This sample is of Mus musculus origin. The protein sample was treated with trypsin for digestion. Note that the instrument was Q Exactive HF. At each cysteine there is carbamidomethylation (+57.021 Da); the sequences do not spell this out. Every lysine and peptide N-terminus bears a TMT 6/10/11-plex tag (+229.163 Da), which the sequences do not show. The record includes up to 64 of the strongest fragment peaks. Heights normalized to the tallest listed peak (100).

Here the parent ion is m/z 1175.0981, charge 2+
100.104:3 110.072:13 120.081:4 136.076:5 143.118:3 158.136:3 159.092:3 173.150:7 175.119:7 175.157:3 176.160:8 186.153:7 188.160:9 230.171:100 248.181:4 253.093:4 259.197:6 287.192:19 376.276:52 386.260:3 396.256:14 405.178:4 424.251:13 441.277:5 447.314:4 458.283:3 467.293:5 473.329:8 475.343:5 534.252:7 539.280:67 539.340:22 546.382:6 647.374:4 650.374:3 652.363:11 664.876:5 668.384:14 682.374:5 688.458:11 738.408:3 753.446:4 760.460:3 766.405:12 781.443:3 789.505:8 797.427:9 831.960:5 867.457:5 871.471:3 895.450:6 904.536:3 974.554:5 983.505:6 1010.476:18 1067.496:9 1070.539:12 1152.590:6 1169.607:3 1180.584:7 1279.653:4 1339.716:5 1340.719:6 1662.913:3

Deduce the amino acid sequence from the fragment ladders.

A precursor at m/z 1175.0981 with charge 2+ means a neutral mass of 2348.182 Da.

The y series is read from the C-terminus and starts from water plus a proton (19.018):
y1 376.276: +357.258 = K(+229.16)
y2 539.340: +163.064 = Y
y3 668.384: +129.044 = E
y4 797.427: +129.043 = E
y5 983.505: +186.078 = W
y6 1070.539: +87.034 = S
y7 1169.607: +99.068 = V
y9 1339.716: +170.109 = a gap that may be A + V, or G + L/I (this step gives no order)
Delta mass, final y ion to intact peptide (MH+): 1009.47 = residues not identified by this step

b ions, from the N-terminus, starting at a proton (1.007):
b1 287.192: +286.185 = G with the terminal +229.16
b2 424.251: +137.059 = H
b3 539.280: +115.029 = D
b4 652.363: +113.083 = L/I
b5 766.405: +114.042 = N
b6 895.450: +129.045 = E
b7 1010.476: +115.026 = D
b8 1067.496: +57.020 = G
b9 1180.584: +113.088 = L/I
b10 1279.653: +99.069 = V

The matching peptide is GHDLNEDGLVSWEEYK; 2348.169 Da is its calculated mass. These steps cannot tell L from I.

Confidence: 0.99
Peak identities: H immonium = 110.072, Y immonium = 136.076, W immonium = 159.092, cleaved tag = 230.171, internal-HD = 253.093, a1 = 259.197, b1 = 287.192, y1 = 376.276, a2 = 396.256, b2 = 424.251, b8^2 = 534.252, b3 = 539.280, y2 = 539.340, y3-18 = 650.374, b4 = 652.363, y3 = 668.384, a5 = 738.408, b5 = 766.405, y4 = 797.427, a6 = 867.457, b6 = 895.450, y5 = 983.505, b7 = 1010.476, b8 = 1067.496, y6 = 1070.539, y7-17 = 1152.590, y7 = 1169.607, b9 = 1180.584, b10 = 1279.653, y9 = 1339.716, y9+i = 1340.719